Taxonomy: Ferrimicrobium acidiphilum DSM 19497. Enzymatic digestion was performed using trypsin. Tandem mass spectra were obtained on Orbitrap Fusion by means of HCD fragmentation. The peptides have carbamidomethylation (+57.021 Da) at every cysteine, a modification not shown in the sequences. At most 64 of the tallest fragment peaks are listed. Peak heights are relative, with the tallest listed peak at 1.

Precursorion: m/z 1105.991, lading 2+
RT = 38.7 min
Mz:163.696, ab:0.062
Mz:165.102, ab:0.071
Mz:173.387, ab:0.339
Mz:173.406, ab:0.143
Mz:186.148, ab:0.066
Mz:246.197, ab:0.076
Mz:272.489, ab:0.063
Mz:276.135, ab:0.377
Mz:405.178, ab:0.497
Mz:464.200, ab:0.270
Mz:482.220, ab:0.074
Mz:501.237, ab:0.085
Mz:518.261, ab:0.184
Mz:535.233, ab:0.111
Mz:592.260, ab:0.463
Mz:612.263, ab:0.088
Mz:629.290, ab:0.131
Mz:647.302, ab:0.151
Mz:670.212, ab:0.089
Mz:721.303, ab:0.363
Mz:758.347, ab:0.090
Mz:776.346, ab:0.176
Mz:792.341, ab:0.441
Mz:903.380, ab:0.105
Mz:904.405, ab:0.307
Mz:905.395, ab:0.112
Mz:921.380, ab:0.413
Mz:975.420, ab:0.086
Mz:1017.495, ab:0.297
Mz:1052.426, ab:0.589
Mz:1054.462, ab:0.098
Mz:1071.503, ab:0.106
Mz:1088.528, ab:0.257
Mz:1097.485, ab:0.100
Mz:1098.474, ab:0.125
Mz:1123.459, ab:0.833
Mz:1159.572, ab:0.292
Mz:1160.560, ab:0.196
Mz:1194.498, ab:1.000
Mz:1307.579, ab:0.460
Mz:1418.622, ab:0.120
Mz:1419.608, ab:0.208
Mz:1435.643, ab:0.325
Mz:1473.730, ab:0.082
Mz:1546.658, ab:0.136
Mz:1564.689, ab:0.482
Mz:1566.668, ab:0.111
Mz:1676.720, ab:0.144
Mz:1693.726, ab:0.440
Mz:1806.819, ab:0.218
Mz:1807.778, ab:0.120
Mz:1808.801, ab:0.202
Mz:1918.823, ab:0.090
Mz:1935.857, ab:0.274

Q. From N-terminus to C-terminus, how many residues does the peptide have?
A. A total of 20 residues.

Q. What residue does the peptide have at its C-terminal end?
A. The residue is aspartate (D).

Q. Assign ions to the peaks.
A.
464.200	y4
535.233	y5 +A
592.260	y6 +G
721.303	y7 +E
792.341	y8 +A
921.380	y9 +E
1052.426	y10 +M
1123.459	y11 +A
1194.498	y12 +A
1307.579	y13 +L
1435.643	y14 +Q
1564.689	y15 +E
1693.726	y16 +E
1806.819	y17 +L
1935.857	y18 +E
276.135	b2 +FQ
405.178	b3 +E
518.261	b4 +L
647.302	b5 +E
776.346	b6 +E
904.405	b7 +Q
1017.495	b8 +L
1088.528	b9 +A
1159.572	b10 +A
903.380	y9-H2O
1418.622	y14-NH3
1546.658	y15-H2O
1918.823	y18-NH3
501.237	b4-NH3
629.290	b5-H2O
758.347	b6-H2O
1071.503	b9-NH3
1097.485	prec-NH3(2+)

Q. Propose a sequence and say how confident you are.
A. FQELEEQLAAMEAEGAKDSD
Reliability: 99%

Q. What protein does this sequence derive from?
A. DNA-directed RNA polymerase subunit beta' (rpoC, A0A0D8FX28), residues 181 to 200.

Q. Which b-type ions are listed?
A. b2, b3, b4, b5, b6, b7, b8, b9 and b10.

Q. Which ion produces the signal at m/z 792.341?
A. The annotation at m/z 792.341 is y8, which stands for the last 8 residues (AEGAKDSD), charge 1+.

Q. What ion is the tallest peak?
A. That's y12 at m/z 1194.498, in other words the last 12 residues (AAMEAEGAKDSD), charge 1+.